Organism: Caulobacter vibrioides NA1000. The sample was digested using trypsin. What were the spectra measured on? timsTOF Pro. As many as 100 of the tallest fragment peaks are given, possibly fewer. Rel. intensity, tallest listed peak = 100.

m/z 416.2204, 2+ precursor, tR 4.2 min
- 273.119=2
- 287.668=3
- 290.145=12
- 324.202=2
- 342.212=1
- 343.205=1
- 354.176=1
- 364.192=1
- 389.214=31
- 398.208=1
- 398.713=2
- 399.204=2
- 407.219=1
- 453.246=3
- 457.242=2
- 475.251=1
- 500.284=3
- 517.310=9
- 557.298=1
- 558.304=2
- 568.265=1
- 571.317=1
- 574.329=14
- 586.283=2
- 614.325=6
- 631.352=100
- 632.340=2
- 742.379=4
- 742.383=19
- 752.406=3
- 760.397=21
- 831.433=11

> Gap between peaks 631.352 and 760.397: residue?
Peak-to-peak difference 129.045; matches glutamate (E), residue mass 129.043.

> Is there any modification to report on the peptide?
No modification to report.

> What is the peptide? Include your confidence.
AEGGKVDR (prob. 99%)

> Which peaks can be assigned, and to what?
{"y2-NH3": 273.119, "y5^2": 287.668, "y2": 290.145, "int. GGKV": 342.212, "y3": 389.214, "y4-NH3": 500.284, "y4": 517.310, "y5-NH3": 557.298, "y5": 574.329, "y6-NH3": 614.325, "y6": 631.352, "y7-H2O": 742.383, "y7": 760.397, "prec": 831.433}

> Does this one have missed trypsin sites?
The count is 1, after K5.

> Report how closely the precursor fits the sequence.
Calculated m/z: 416.2196; error: +1.9 ppm.

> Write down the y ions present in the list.
y2, y3, y4, y5, y6 and y7.